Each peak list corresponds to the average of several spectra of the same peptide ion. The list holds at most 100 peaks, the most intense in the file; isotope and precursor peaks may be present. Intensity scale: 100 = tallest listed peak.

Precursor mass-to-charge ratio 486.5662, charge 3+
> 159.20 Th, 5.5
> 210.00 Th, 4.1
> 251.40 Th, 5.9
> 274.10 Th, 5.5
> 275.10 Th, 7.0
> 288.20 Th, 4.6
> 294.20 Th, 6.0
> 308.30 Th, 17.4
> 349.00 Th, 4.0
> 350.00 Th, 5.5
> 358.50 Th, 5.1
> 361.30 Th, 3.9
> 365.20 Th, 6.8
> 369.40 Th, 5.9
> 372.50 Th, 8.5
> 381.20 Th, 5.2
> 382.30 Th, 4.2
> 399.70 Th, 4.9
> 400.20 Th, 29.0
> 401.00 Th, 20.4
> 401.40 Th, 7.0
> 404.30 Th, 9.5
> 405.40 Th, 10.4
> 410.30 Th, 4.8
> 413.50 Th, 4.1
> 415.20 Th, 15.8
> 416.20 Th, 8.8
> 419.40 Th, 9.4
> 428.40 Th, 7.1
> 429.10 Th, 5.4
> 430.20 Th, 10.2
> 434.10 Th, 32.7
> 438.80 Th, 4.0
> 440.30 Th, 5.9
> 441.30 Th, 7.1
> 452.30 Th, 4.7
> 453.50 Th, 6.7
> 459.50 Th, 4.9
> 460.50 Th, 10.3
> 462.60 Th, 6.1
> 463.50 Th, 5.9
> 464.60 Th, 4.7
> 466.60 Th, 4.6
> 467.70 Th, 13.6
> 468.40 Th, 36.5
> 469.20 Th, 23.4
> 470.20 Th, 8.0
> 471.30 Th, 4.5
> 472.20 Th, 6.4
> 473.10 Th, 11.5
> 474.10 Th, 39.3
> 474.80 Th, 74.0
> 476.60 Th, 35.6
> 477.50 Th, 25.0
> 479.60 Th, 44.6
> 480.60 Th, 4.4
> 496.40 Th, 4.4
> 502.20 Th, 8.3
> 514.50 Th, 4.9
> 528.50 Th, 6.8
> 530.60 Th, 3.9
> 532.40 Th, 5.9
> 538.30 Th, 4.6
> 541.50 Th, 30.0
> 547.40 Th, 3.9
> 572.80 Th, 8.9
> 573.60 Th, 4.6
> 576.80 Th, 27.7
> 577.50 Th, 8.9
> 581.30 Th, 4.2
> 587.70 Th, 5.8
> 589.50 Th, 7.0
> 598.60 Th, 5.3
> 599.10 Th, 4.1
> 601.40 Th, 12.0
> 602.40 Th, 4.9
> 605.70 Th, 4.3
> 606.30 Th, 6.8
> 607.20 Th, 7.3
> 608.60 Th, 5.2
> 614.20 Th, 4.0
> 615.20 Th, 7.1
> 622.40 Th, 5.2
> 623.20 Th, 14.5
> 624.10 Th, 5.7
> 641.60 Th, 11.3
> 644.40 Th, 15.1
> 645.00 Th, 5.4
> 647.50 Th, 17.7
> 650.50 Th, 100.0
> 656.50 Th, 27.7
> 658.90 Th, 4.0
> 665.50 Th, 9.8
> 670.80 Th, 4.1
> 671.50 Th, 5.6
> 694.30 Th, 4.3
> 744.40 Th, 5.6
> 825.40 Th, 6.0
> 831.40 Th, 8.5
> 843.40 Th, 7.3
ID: GTFAHLSELHCDK (secure)
Elemental formula: C63H96N18O20S; Theoretical neutral mass: 1456.6769 Da; Matched intensity: 29%
Annotation: 365.20 -> y3, 502.20 -> y4, 615.20 -> y5, 308.30 -> y5^2+, 744.40 -> y6, 831.40 -> y7, 473.10 -> y8^2+, 541.50 -> y9^2+, 576.80 -> y10^2+, 650.50 -> y11^2+, 434.10 -> y11^3+, 467.70 -> y12^3+, 159.20 -> b2, 843.40 -> b8, 656.50 -> b12^2+, 647.50 -> b12-H2O^2+

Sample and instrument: Species of origin: Rattus norvegicus. Tandem mass spectra were obtained by CID. The fragment scans are low resolution (about ±0.5 m/z).